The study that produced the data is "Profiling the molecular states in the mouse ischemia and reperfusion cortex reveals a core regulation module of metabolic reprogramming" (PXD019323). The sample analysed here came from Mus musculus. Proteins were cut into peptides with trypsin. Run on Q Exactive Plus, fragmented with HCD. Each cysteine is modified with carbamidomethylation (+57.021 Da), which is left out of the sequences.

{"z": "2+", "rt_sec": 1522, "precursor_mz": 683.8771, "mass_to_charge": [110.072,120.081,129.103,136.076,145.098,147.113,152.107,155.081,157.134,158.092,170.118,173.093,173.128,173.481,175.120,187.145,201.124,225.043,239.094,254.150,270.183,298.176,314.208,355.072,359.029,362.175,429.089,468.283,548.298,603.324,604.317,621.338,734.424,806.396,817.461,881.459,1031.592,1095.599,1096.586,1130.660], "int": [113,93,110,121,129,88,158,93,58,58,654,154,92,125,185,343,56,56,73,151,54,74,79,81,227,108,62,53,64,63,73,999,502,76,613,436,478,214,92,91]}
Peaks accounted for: 175.120 y1 +R, 621.338 y5, 734.424 y6 +L, 881.459 y7 +M[Oxidation], 1095.599 y8 +K[hydroxyisobutyryl], 548.298 y8 2+, 173.093 b2 +AT, 158.092 y1-NH3, 603.324 y5-H2O, 604.317 y5-NH3, 817.461 y7-CH4SO, 1031.592 y8-CH4SO, 1130.660 y9-CH4SO, 155.081 b2-H2O, 254.150 b3-H2O, 468.283 b4-H2O, 145.098 a2, 173.128 internal TV-CO, 201.124 internal TV, 298.176 internal LPS, 314.208 internal VK[hydroxyisobutyryl], 362.175 internal K[hydroxyisobutyryl]M[Oxidation], 136.076 imm(Y)
Possible sequences:
1) ATVK[hydroxyisobutyryl]M[Oxidation]LPSYVR	high
Molecular formula: C61H103N15O18S | Precursor mass error: +5.1 ppm | Intensity explained: 67% | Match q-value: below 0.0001 | Precursor neutral mass: 1365.740 Da | Residues the ladder does not order: A1-T2, P7-V10